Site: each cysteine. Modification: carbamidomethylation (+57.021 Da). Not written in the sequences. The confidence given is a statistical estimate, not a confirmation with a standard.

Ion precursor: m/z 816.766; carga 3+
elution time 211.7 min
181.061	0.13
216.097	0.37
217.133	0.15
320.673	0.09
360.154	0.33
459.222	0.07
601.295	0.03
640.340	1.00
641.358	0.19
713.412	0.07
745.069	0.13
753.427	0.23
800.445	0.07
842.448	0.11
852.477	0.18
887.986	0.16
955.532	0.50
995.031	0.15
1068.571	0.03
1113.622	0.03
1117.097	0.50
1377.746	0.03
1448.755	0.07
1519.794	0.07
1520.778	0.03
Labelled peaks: [(216.097, "b2"), (360.154, "internal PFD"), (459.222, "internal PFDV"), (601.295, "internal PFDVAA"), (713.412, "y6"), (745.069, "y21+++"), (800.445, "y7"), (852.477, "y16++"), (887.986, "y17++"), (995.031, "y19++"), (1068.571, "y20++"), (1113.622, "y10"), (1117.097, "y21++"), (1377.746, "y12"), (1448.755, "y13"), (1519.794, "y14")]
Best hit: SQPFDVAALAATYANKSPQDILK
Confidence: confident, 99%
Share of listed intensity explained: 49%
Bonds covered: 11 of 22
Protein match: Adenosine 5'-phosphosulfate reductase (cysH, Q88KG2)
Location: 2-24
Measured neutral mass: 2447.276 Da
Stretches of unproven order: S1-Q2, D5-V6, A8-L9, T12-Y13, A14-K16, P18-K23

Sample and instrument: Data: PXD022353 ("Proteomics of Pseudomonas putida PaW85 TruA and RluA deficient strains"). Biological source: Pseudomonas putida KT2440. The enzyme used for digestion was trypsin. Which instrument? LTQ Orbitrap XL.